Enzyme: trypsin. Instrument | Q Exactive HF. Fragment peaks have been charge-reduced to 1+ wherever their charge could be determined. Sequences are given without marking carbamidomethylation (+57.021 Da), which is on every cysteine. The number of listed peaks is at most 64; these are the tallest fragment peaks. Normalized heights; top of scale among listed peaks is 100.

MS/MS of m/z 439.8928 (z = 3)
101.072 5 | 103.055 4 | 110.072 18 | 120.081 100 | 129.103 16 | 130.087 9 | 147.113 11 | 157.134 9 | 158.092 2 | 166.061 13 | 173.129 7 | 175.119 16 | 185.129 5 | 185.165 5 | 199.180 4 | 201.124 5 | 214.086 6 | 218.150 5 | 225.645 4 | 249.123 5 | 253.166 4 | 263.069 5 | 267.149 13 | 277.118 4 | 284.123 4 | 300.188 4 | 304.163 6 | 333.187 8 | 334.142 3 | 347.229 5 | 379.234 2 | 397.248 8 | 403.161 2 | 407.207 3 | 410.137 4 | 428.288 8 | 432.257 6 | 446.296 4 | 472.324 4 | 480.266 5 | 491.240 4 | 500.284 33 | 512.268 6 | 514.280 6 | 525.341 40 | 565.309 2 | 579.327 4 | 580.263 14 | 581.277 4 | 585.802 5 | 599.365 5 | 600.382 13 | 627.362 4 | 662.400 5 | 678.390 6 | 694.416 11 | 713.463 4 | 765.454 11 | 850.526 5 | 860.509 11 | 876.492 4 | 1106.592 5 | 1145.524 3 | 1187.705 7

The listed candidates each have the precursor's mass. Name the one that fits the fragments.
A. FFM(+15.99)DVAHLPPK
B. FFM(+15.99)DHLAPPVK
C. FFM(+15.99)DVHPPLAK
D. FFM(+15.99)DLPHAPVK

FFM(+15.99)DVHPPLAK (C). Matched b and y ions stand at 5 for A, 4 for B, 8 for C and 4 for D.

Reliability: 99%
Interpreted peaks: y1 +K 147.113, y2 +A 218.150, y4 +PL 428.288, y5 +P 525.341, y6 +H 662.400, y8 +DV 876.492, y9++ +M(+15.99) 512.268, y10++ +F 585.802, y1-H2O 129.103, y1-NH3 130.087, y2-NH3 201.124, y9-CH4SO++ 480.266, a2 267.149, internal-LA-CO 157.134, internal-LA 185.129, internal-M(+15.99)D 263.069, internal-PPLA 379.234, internal-FM(+15.99)D 410.137, imm(H) 110.072, imm(F) 120.081